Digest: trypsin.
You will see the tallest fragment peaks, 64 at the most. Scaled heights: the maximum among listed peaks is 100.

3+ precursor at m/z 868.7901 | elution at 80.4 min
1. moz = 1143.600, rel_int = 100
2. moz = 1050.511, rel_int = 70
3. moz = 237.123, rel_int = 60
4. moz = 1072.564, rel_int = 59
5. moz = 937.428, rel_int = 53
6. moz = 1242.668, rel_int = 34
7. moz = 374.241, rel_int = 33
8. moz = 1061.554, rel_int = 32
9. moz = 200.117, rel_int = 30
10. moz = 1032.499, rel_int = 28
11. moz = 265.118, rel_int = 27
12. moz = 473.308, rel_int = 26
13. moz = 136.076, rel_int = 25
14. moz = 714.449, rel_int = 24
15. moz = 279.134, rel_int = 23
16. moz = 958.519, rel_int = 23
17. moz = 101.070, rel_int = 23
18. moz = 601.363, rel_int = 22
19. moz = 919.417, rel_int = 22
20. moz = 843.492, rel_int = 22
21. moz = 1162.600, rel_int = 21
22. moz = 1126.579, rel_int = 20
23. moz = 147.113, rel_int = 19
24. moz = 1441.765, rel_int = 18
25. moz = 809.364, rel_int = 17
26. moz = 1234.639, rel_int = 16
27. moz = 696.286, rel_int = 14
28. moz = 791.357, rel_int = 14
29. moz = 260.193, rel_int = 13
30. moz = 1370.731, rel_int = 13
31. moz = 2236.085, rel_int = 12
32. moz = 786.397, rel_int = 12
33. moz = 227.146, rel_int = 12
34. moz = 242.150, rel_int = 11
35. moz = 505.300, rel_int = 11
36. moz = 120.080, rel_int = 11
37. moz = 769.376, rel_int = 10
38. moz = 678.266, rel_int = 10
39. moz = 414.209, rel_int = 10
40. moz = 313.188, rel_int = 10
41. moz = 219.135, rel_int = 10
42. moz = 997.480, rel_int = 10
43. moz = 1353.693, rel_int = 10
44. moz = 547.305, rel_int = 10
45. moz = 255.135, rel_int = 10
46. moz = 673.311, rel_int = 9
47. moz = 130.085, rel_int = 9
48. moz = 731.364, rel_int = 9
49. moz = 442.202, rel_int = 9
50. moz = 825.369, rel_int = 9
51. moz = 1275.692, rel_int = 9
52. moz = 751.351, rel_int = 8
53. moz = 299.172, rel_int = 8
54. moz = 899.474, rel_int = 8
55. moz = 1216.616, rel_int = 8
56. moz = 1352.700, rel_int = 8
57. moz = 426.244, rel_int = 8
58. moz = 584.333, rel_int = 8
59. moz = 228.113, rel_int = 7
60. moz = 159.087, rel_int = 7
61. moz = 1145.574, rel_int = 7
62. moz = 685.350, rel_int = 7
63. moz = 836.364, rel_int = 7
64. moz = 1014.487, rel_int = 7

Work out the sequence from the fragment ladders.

The precursor at m/z 868.7901 with charge 3+ has a neutral mass of 2603.348 Da.

y series, read from the C-terminus, starting from water plus a proton (19.018):
y1 147.113: +128.095 = K
y2 260.193: +113.080 = L/I
y3 374.241: +114.048 = N
y4 473.308: +99.067 = V
y5 601.363: +128.055 = Q
y6 714.449: +113.086 = L/I
y7 843.492: +129.043 = E
y8 958.519: +115.027 = D
y9 1072.564: +114.045 = N
y10 1143.600: +71.036 = A
y11 1242.668: +99.068 = V
y12 1370.731: +128.063 = Q
y13 1441.765: +71.034 = A
Remainder from the last y ion to MH+: 1162.59 = an open gap

The b ions, taken from the N-terminus, build up from a proton (1.007):
b2 265.118: +264.111 = a gap that may be T + Y (this step gives no order)
b ion 696.286: +431.168 = an open gap
b ion 809.364: +113.078 = L/I
b ion 937.428: +128.064 = Q
b ion 1050.511: +113.083 = L/I
b ion 1234.639: +184.128 = a gap that may be A + L/I (this step gives no order)

Given the precursor mass, the b ion at 1050.511 and the y ion at 1441.765 break bonds that are 113.09 apart: L/I

So far the sequence reads [264.111][431.168]LQLLAQVANDELQVNLK, with masses in place of the unread parts. I and L are not distinguished.

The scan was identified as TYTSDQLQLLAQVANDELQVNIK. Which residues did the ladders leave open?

- TY: calculated 264.111, observed 264.111
- TSDQ: calculated 431.165, observed 431.168
Total: 2603.344 Da calculated, 2603.348 Da from the precursor.

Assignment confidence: 99%
Peaks accounted for:
1143.600: y10
1050.511: b9
237.123: a2
1072.564: y9
937.428: b8
1242.668: y11
374.241: y3
1032.499: b9-H2O
265.118: b2
473.308: y4
136.076: imm. Y
714.449: y6
958.519: y8
101.070: imm. Q
601.363: y5
919.417: b8-H2O
843.492: y7
1126.579: y10-NH3
147.113: y1
1441.765: y13
809.364: b7
1234.639: b11
696.286: b6
791.357: b7-H2O
260.193: y2
1370.731: y12
242.150: QL internal
678.266: b6-H2O
313.188: LAQ internal
1353.693: y12-NH3
130.085: y1-NH3
299.172: AQV internal
1216.616: b11-H2O
1145.574: b10-H2O